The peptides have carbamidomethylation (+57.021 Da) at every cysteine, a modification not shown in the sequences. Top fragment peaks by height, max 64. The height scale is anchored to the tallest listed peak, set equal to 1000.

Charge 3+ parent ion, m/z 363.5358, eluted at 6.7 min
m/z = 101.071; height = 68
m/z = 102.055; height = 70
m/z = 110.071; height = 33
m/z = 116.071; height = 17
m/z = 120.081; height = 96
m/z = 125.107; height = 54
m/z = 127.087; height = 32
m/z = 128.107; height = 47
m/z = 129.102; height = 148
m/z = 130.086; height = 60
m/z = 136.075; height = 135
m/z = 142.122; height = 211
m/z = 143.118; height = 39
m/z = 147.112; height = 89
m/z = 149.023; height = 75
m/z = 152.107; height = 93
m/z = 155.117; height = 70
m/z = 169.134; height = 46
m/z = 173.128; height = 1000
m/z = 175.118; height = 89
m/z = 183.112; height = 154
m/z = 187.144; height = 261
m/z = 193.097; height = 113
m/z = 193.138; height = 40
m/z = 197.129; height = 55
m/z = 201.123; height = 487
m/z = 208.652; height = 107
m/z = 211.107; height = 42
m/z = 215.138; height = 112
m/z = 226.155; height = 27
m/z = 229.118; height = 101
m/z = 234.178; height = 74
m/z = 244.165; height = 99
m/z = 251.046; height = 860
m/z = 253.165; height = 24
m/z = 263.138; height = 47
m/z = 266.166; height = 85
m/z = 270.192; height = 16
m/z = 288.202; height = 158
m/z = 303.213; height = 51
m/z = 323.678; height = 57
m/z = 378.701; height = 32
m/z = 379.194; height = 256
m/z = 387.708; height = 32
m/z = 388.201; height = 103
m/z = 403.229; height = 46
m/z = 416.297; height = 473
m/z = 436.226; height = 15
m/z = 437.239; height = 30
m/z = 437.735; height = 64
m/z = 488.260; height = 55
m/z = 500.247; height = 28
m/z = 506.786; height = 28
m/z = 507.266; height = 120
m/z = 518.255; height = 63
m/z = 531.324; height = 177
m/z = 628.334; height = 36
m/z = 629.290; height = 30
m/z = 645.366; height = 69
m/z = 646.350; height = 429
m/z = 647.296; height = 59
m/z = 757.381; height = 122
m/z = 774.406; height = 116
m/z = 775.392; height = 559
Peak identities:
147.112: y1
303.213: y2
416.297: y3
208.652: y3^2
531.324: y4
266.166: y4^2
646.350: y5
323.678: y5^2
775.392: y6
388.201: y6^2
437.735: y7^2
488.260: y8^2
215.138: b2
129.102: y1-H2O
130.086: y1-NH3
628.334: y5-H2O
757.381: y6-H2O
379.194: y6-H2O^2
197.129: b2-H2O
187.144: a2
500.247: internal N(+0.98)DLR
102.055: E immonium
Proposed sequence: LTVEN(+0.98)DLRK (confidence 0.99)
Molecular formula: C46H81N13O17; Precursor error: -1.6 ppm; Share of listed intensity explained: 40%; Bond coverage: 8 of 8; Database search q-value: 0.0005; Source protein: Myosin-2 heavy chain (mhcA, P08799); Location: 2059-2067; Species: Dictyostelium discoideum; Order not fixed by the main ion series: none

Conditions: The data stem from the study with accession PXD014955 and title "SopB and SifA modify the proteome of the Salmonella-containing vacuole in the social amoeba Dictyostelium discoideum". The study's record names Dictyostelium discoideum and Salmonella enterica subsp. enterica serovar Typhimurium str. 14028S. Sample conditions: fraction: gel slice 2. The digest was prepared with trypsin. Spectra were acquired by HCD fragmentation; the instrument was Q Exactive.